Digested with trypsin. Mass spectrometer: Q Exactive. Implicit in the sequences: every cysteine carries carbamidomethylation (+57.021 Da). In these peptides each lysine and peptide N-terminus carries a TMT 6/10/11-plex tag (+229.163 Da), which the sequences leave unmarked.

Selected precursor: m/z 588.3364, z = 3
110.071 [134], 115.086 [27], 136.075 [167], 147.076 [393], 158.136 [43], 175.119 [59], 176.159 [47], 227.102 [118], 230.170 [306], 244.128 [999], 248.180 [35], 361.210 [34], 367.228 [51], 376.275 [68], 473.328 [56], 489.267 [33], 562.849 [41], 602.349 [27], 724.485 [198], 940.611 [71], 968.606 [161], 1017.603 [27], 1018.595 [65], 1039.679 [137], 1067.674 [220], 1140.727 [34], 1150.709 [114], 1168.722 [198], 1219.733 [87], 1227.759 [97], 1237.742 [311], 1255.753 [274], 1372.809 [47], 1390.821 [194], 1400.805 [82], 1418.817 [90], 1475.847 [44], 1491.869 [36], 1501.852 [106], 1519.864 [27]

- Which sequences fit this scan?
  HKPFVTSYTPQ
Confidence: 99%

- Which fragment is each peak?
  147.076,y1
244.128,y2
367.228,b1
724.485,b2
968.606,b4
1067.674,b5
1168.722,b6
1255.753,b7
1418.817,b8
1519.864,b9
227.102,y2-NH3
1150.709,b6-H2O
1237.742,b7-H2O
1400.805,b8-H2O
1501.852,b9-H2O
940.611,a4
1039.679,a5
1140.727,a6
1227.759,a7
1390.821,a8
1491.869,a9
110.071,H immonium
136.075,Y immonium
230.170,cleaved tag

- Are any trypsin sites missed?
  None were missed.

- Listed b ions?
  b1, b2, b4, b5, b6, b7, b8 and b9.

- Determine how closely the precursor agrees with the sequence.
  The calculated value is m/z 588.3346, and the resulting error is +3.1 ppm.

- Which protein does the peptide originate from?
  Elongation factor Tu (NEMVEDRAFT_v1g229673, A7S8T2), residues 330 to 340.